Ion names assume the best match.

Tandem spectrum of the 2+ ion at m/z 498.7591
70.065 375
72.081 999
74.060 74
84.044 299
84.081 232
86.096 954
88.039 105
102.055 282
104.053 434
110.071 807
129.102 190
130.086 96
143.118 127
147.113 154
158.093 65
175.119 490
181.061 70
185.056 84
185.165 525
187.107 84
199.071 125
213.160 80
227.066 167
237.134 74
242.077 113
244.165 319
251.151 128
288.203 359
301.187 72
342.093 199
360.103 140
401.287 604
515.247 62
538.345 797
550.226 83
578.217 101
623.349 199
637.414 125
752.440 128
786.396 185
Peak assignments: y1 (175.119) | y2 (288.203) | y3 (401.287) | y4 (538.345) | y5 (637.414) | y6 (752.440) | b3 (360.103) | y1-17 (158.093) | b2-18 (227.066) | b3-18 (342.093) | b5-18 (578.217) | a1 (102.055) | int. VH (237.134) | int. HL (251.151) | imm. V (72.081) | imm. E-18 (84.044) | imm. L/I (86.096) | imm. D (88.039) | imm. H (110.071)
Ranking:
  EDDVHLLR | 0.99
Modifications: none
Calculated monoisotopic mass: 995.5036 Da
Explained intensity: 65%
Bond coverage: 6 of 7
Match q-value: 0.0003
Protein's organism: Helicobacter pylori
Observed mass: 995.504 Da

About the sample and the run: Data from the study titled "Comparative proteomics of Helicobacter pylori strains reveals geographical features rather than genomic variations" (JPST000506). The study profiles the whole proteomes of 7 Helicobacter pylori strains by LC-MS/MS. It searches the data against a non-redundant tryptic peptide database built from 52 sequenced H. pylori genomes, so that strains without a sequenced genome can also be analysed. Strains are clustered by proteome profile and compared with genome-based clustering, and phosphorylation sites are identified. The sample: organism: Helicobacter pylori. Protein cleavage by trypsin.